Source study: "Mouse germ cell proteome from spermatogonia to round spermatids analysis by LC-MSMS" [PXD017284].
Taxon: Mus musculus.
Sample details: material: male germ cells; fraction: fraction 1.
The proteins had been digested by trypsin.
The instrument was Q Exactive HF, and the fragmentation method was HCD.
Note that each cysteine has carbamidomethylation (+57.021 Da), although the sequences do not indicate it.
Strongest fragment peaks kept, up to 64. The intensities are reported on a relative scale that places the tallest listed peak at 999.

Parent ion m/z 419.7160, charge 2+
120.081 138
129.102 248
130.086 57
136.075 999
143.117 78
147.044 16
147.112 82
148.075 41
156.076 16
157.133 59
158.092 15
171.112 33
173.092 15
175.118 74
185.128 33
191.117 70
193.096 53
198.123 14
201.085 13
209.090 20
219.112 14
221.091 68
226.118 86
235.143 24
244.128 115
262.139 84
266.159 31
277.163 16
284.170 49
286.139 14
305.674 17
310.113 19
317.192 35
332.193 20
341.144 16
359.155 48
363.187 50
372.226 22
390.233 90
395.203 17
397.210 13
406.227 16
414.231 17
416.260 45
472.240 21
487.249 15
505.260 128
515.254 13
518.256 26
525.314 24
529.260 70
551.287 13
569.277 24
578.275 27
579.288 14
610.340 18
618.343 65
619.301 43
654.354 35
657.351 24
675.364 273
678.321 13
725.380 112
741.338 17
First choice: YGIDKDK
Match probability: 0.99
PTMs: none; Molecular formula: C37H59N9O13; Calculated mass: 837.4232 Da; Share of listed intensity explained: 64%; Bond coverage: 6 of 6; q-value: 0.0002
Ion assignments:
* 136.075 = Y immonium
* 675.364 = y6
* 129.102 = y1-H2O
* 505.260 = y4
* 244.128 = y2-H2O
* 390.233 = y3
* 262.139 = y2
* 147.112 = y1
* 143.117 = int GI-CO
* 221.091 = b2
* 618.343 = y5
* 130.086 = y1-NH3
* 193.096 = a2
* 359.155 = int DKD
* 171.112 = int GI
* 657.351 = y6-H2O
* 372.226 = y3-H2O
* 472.240 = int IDKD
* 414.231 = int GIDK
* 487.249 = y4-H2O
* 286.139 = int GID